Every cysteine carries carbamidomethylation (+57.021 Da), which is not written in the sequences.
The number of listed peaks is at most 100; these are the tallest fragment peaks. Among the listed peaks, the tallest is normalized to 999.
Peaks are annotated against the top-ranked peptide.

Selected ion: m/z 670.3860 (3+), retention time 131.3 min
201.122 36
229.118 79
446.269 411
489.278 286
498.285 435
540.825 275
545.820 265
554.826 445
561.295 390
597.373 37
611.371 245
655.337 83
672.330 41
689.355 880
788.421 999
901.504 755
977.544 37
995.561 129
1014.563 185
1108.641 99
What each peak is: 446.269 -> y4, 561.295 -> y5 +D, 689.355 -> y6 +Q, 788.421 -> y7 +V, 901.504 -> y8 +L, 229.118 -> b2 +LD, 995.561 -> b10, 498.285 -> b10^2, 1108.641 -> b11 +I, 554.826 -> b11^2, 611.371 -> b12^2 +L, 672.330 -> y6-NH3, 977.544 -> b10-H2O, 489.278 -> b10-H2O^2, 545.820 -> b11-H2O^2, 201.122 -> a2
Possible peptides: {"LDKGRGPVATILVQDGTLR": "90%"}
Mass error: -3.4 ppm
Share of listed intensity explained: 91%
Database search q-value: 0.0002
Protein: Translation initiation factor IF-2 (infB, Q88DV7)
Organism: Pseudomonas putida

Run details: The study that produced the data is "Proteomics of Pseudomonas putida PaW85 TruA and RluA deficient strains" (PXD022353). This sample is of Pseudomonas putida KT2440 origin. Sample details: strain: PaW85 (KT2440 isogenic); material: whole cells; genotype: wild type; medium: M9 glucose + casamino acids; time: mid-log phase. Protease used: trypsin. The peptides were measured on LTQ Orbitrap XL.